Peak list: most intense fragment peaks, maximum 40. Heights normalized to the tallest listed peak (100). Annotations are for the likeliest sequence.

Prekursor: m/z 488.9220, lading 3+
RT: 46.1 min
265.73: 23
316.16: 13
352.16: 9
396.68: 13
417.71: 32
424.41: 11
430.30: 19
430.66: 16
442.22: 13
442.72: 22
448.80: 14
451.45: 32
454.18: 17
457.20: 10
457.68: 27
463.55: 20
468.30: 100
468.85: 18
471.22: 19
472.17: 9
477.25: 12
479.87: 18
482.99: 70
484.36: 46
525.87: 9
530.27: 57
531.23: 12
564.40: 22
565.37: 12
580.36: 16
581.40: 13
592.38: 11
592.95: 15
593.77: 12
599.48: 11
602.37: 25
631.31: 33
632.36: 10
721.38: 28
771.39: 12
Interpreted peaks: 316.16 is y(5)^2 | 417.71 is b(5)^2 | 468.30 is b(6)^2 | 482.99 is prec-H2O^3 | 530.27 is y(4) | 531.23 is y(4) iso1 | 564.40 is a(3) | 592.38 is b(3) | 631.31 is y(5) | 632.36 is y(5) iso1 | 721.38 is b(4)
Sequences that fit:
1. (+304.21)-GETELTPEER (highly likely, 90%)
PTMs: a TMTpro tag on the N-terminus | Bonds covered: 4 of 9 | Taxon: Streptomyces formicae | Measured neutral mass: 1463.744 Da | Residues the ladder does not order: G1-T3, P7-R10

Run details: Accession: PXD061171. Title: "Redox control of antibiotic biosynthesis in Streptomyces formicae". Sample origin: Streptomyces formicae. Recorded for this sample: material: whole-cell biomass; medium: SFM agar; time: 5 days growth. The protein sample was treated with trypsin for digestion. The spectra come from Orbitrap Eclipse, and fragmentation was by CID. Fragments were measured at unit resolution, so match them within 0.5 m/z.